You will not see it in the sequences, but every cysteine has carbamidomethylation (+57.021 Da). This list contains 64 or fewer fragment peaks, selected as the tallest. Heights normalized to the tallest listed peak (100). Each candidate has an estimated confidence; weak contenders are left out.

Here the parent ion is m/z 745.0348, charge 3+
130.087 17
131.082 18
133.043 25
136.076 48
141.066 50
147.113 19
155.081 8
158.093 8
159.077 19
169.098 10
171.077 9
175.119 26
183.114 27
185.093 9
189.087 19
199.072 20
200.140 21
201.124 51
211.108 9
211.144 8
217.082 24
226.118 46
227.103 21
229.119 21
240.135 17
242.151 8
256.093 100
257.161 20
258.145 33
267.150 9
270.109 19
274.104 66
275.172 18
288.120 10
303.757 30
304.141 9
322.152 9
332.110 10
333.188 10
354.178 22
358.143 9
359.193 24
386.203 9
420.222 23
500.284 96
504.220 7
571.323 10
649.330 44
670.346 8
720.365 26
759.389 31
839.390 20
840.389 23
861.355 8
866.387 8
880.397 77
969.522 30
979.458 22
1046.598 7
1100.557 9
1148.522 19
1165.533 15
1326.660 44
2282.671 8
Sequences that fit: {"GTDLQAPSHPEMPLGMAPQQK": "secure, 99%"}
Calculated monoisotopic mass: 2232.0667 Da
Mass error: +7.1 ppm
Cleavages seen: 10 of 20
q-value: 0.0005
From protein: Muscular LMNA interacting protein (MLIP, F7DV91)
Residues: 181-201
Organism: Equus caballus
Neutral mass: 2232.083 Da
Matched peaks:
ion	m/z
b3-H2O	256.093
y4	500.284
b3	274.104
b2-H2O	141.066
y12	1326.660
y2-NH3	258.145
y7	759.389
y9	969.522
internal PQQ	354.178
y2-H2O	257.161
b2	159.077
y1	147.113
y2	275.172
a2	131.082
y1-NH3	130.087
y5	571.323
y10	1100.557
internal PSH-H2O	304.141
internal PEM	358.143
y3-NH3	386.203
internal PSH	322.152

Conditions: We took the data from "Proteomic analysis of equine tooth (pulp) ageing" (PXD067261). Sample from Equus caballus. The protease used was trypsin. The instrument in this experiment was Q Exactive HF.